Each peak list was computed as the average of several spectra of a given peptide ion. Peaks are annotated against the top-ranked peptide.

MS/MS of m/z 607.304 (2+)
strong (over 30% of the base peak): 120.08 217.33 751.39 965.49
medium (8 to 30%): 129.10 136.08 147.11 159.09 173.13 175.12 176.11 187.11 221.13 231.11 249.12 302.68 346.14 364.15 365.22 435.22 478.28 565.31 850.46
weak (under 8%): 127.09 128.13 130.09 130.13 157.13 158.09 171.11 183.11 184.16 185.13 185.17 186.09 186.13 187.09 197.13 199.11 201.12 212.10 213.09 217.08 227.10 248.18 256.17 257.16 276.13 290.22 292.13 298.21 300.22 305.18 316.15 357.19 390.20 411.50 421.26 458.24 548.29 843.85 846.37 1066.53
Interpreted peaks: imm. F (120.08), y1-NH3 (158.09), imm. W (159.09), y1 (175.12), int. TD (217.08), a2 (221.13), b2-H2O (231.11), b2 (249.12), y2-NH3 (257.16), int. SGF (292.13), int. TDV (316.15), b3-H2O (346.14), b3 (364.15), y3 (421.26), y4 (478.28), y5-NH3 (548.29), y5 (565.31), y6 (751.39), y7 (850.46), y8 (965.49), y9 (1066.53)
Hits: {"FTDVWSGFVR": 0.99}
Modified residues: none
Formula: C58H80N14O15
Bond coverage: 8 of 9

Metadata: Origin (species): Escherichia coli. MS/MS fragmentation: HCD.